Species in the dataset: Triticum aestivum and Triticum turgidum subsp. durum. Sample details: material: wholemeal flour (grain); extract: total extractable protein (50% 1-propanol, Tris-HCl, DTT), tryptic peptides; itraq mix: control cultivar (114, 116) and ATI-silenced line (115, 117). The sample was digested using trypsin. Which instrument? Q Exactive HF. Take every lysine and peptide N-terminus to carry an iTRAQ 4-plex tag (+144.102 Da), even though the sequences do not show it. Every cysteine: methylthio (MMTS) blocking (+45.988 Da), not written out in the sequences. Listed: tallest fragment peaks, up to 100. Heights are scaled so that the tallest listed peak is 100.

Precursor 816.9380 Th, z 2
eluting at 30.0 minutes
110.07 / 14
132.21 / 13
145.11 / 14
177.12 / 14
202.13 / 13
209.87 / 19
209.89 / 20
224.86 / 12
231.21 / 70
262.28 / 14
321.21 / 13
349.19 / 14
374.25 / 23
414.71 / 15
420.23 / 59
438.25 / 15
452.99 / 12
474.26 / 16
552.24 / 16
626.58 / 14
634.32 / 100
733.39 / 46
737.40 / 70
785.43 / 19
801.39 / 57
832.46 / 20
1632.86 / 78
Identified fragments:
438.25 y2 +M[+15.9949]K
801.39 y5 +PHE
202.13 b1 +G
349.19 b2 +F
420.23 b3 +A
634.32 b5 +VD
733.39 b6 +V
832.46 b7 +V
374.25 y2-CH4SO
737.40 y5-CH4SO
321.21 a2
1632.86 prec
110.07 Imm-H
145.11 intact tag
Likeliest peptide: GFAVDVVPHEM[+15.9949]K (near certain)
Mods: oxidation on M11
Formula: C68[13C]6H117N17[15N]2O20S
Theoretical neutral mass: 1631.8585 Da
Backbone bonds with an ion: 7 of 11
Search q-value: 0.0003
Neutral mass: 1631.861 Da